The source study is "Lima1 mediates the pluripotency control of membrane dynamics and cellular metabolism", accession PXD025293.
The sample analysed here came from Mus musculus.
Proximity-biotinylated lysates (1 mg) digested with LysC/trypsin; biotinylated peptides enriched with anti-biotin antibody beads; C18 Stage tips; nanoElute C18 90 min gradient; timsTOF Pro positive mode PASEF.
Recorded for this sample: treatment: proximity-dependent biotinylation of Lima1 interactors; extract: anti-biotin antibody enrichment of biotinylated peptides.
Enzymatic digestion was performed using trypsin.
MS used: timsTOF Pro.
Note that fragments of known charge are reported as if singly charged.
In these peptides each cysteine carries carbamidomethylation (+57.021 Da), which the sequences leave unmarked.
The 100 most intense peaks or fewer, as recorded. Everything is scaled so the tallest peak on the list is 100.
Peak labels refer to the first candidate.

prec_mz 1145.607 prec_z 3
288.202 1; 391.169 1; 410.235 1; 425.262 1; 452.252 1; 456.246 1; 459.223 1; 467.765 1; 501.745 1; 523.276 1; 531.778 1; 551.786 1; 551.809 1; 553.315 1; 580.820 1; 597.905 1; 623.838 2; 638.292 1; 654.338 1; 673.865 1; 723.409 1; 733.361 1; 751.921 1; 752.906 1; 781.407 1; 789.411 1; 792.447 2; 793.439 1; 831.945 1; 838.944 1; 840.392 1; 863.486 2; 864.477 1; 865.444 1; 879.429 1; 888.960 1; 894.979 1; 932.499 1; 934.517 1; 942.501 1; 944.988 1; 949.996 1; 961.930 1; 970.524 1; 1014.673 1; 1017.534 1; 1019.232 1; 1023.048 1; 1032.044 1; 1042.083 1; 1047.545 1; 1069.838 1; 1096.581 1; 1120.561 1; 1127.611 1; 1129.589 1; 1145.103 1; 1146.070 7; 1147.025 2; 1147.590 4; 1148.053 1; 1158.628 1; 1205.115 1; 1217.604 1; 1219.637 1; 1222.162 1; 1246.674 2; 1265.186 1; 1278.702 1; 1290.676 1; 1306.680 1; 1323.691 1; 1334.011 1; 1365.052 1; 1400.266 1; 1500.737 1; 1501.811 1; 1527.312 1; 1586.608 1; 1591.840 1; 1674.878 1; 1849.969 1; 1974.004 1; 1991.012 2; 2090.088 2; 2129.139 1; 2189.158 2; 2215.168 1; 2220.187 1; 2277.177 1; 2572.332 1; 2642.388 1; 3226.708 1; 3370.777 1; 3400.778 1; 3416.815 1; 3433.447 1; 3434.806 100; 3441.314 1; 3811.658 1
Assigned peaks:
  288.202 y2
  425.262 y3
  553.315 y4
  792.447 y7
  863.486 y8
  934.517 y9
  467.765 y9++
  551.809 y11++
  1246.674 y13
  623.838 y13++
  1501.811 y16
  2129.139 y23
  1222.162 y27++
  1278.702 y28++
  3226.708 y35
  638.292 b7
  879.429 b9
  1219.637 b13
  1306.680 b14
  781.407 b17++
  1674.878 b18
  1991.012 b22
  2090.088 b23
  2189.158 b24
  2572.332 b29
  733.361 b8-H2O
  551.786 b12-H2O++
  1974.004 b22-NH3
  1129.589 b25-H2O++
  3434.806 precursor
Peptide matches: {"AHSSPASLQLGAVSPGTLTASGVVSGPAAAPAAQHLR": "60%"}
Observed mass: 3433.799 Da